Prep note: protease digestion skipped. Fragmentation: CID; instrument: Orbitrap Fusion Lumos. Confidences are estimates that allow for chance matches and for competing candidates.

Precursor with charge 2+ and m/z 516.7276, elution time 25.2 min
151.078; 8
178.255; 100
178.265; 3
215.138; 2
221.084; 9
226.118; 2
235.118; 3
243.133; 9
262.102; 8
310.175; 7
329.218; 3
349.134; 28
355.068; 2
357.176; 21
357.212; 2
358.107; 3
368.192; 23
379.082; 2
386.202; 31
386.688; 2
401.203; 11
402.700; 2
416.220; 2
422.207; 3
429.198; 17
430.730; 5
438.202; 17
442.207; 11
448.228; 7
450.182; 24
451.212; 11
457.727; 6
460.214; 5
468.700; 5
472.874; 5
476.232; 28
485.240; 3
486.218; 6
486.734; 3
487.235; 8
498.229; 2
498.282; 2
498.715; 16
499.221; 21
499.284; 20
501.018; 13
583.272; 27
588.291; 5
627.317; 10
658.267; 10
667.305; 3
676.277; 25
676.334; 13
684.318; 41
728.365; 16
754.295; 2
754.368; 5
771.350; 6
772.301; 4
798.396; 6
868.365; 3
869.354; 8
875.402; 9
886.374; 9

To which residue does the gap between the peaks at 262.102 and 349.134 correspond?
The gap equals 87.032 and corresponds to serine (S), which has a residue mass of 87.032.

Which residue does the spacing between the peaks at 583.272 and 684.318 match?
Peak-to-peak difference 101.046; matches threonine (T), residue mass 101.048.

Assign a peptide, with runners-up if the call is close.
IENPETSDQ 0.99

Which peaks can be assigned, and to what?
262.102 y2, 349.134 y3, 450.182 y4, 676.277 y6, 243.133 b2, 357.176 b3, 583.272 b5, 684.318 b6, 771.350 b7, 886.374 b8, 658.267 y6-H2O, 868.365 b8-H2O, 869.354 b8-NH3, 215.138 a2

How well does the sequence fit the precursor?
Theory gives m/z 516.7276; the error is then -0.1 ppm.

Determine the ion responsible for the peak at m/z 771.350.
The ion b7 gives the peak at m/z 771.350; it corresponds to the first 7 residues (IENPETS), charge 1+.

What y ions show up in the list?
y2, y3, y4 and y6.